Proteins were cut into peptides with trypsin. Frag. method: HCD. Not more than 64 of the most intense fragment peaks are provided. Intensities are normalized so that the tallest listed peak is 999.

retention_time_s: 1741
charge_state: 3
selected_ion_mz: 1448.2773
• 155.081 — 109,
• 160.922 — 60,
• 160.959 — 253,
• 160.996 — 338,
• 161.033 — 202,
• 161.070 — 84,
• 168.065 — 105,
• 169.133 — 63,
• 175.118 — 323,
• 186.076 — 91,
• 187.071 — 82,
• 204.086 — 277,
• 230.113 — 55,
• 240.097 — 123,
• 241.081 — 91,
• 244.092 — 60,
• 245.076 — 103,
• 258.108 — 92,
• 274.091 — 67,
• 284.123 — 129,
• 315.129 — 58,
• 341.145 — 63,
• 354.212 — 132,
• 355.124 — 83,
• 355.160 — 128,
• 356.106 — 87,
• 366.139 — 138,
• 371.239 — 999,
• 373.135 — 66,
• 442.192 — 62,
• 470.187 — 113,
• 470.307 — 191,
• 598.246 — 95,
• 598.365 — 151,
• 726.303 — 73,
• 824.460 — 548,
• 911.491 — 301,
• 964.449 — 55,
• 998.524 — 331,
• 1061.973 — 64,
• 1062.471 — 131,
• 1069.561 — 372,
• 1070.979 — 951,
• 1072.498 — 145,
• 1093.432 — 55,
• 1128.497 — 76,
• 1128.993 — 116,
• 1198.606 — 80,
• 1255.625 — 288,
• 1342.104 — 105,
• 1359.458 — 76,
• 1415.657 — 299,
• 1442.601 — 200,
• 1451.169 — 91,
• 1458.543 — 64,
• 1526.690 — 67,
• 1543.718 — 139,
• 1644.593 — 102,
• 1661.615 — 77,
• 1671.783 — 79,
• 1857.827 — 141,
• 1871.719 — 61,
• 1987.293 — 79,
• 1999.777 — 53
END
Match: QEDEQDTDYDHVADGGLQADPGEGEQQC[+57.0215]GEASSPEQVPVR
Confidence: strong
PTMs: carbamidomethylation on C28
Theoretical neutral mass: 4341.8112 Da
Error: -0.3 ppm
Observed mass: 4341.810 Da
Fragment matches: y1 at 175.118, y3 at 371.239, y4 at 470.307, y5 at 598.365, y7 at 824.460, y8 at 911.491, y9 at 998.524, y10 at 1069.561, y11 at 1198.606, y12 at 1255.625, y13 at 1415.657, y14 at 1543.718, y15 at 1671.783, y17 at 1857.827, y20^2 at 1070.979, y21^2 at 1128.497, b2 at 258.108, b3 at 373.135, b14 at 1661.615, y3-NH3 at 354.212, y14-NH3 at 1526.690, y20-H2O^2 at 1061.973, y20-NH3^2 at 1062.471, b2-H2O at 240.097, b2-NH3 at 241.081, b3-H2O at 355.124, b3-NH3 at 356.106, b11-NH3 at 1359.458, b14-NH3 at 1644.593, b17-NH3 at 1871.719, b18-NH3 at 1999.777, b20-NH3^2 at 1093.432, a2 at 230.113, parent-NH3^3 at 1442.601, int. PG at 155.081, int. AD at 187.071, int. QD at 244.092, int. ED at 245.076, int. ADP at 284.123, int. QAD at 315.129, int. ADPG at 341.145, int. PEQ at 355.160, int. SPEQ at 442.192, int. PGEGE at 470.187, int. PGEGEQ at 598.246, y21^2 13C at 1128.993